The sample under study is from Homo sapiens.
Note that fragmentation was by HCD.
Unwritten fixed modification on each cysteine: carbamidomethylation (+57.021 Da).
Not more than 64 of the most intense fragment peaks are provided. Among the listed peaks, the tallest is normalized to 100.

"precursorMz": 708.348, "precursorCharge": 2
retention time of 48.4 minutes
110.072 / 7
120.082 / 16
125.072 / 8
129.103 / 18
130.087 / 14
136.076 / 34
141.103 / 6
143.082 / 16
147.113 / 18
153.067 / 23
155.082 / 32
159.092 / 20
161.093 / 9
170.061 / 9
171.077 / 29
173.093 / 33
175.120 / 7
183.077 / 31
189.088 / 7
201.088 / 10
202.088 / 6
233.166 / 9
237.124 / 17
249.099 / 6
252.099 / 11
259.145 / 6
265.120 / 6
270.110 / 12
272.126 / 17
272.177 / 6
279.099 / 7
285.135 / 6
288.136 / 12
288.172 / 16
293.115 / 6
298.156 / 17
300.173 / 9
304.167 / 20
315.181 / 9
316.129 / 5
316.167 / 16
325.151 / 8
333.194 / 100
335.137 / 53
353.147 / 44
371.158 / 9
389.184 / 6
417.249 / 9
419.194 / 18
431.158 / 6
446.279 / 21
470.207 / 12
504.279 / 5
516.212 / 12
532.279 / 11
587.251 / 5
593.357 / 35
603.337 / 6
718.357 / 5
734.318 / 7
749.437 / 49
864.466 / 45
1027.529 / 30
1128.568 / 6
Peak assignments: 147.113 (y1 +K); 333.194 (y2 +W); 446.279 (y3 +I); 749.437 (y6 +GVF); 864.466 (y7 +D); 1027.529 (y8 +Y); 1128.568 (y9 +T); 201.088 (b2 +EA); 129.103 (y1-H2O); 130.087 (y1-NH3); 315.181 (y2-H2O); 316.167 (y2-NH3); 183.077 (b2-H2O); 270.110 (b3-H2O); 371.158 (b4-H2O); 173.093 (a2); 161.093 (int. ST-CO); 171.077 (int. ST-H2O); 189.088 (int. ST); 237.124 (int. TY-CO); 265.120 (int. TY); 272.126 (int. DGV); 272.177 (int. IW-CO); 279.099 (int. YD); 300.173 (int. IW); 304.167 (int. GVF); 417.249 (int. GVFI); 419.194 (int. DGVF); 120.082 (F immonium); 136.076 (Y immonium); 159.092 (W immonium)
Match: EASTYDGVFIWK
Estimated confidence: almost certain, 99%
Mods: none | Calculated mass: 1414.6769 Da | Explained intensity: 60% | Cleavages seen: 8 of 11 | Protein: TNF receptor-associated factor 2 (TRAF2, Q12933) | Protein positions: 346-357 | Organism: Homo sapiens | Precursor neutral mass: 1414.681 Da